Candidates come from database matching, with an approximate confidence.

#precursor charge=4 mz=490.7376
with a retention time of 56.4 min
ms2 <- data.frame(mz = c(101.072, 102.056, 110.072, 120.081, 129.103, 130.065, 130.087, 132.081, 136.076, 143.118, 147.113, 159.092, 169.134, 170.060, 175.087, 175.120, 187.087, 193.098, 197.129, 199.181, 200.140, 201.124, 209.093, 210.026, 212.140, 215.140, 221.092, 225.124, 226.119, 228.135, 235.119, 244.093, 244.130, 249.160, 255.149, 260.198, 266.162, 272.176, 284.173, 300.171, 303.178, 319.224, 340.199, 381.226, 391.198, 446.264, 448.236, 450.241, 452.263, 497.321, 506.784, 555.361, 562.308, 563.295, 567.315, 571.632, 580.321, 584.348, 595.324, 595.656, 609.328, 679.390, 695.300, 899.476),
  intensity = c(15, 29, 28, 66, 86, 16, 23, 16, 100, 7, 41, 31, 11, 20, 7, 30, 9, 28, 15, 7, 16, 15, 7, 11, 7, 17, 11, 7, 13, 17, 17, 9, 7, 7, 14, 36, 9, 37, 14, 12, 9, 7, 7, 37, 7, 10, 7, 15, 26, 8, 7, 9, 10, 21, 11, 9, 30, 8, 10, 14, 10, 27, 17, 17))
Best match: WIQDEM(+15.99)ELGYVQAPHK
ID confidence: firm, 99%
Runners-up: -
Modified residues: oxidation on M6
Calculated mass: 1958.9196 Da
Bond coverage: 9 of 15
Protein match: Protein-arginine deiminase type-3 (PADI3, Q9ULW8)
Position in protein: 347-362
Taxon: Homo sapiens
Observed mass: 1958.921 Da
Explained peaks:
136.08,imm Y
129.10,y1-H2O
147.11,y1
381.23,y3
272.18,a2
159.09,imm W
580.32,y5
102.06,imm E
110.07,imm H
193.10,internal-GY-CO
679.39,y6
452.26,y4
130.09,y1-NH3
563.30,y5-NH3
899.48,y8
228.14,internal-VQ
235.12,internal-PH
200.14,internal-VQ-CO
450.24,y8++
101.07,imm Q
284.17,y2
300.17,b2
221.09,internal-GY
244.09,internal-QD
266.16,y2-H2O
340.20,y6++
391.20,internal-YVQ
506.78,y9++

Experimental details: The biological source of the sample is Homo sapiens. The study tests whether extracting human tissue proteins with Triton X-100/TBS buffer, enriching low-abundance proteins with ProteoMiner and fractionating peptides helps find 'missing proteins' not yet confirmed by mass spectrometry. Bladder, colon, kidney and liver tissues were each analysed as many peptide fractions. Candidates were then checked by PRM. The sample: material: bladder tissue; method: LC-MS/MS, Q Exactive HF. Protein cleavage by trypsin. Fragmentation was done with HCD.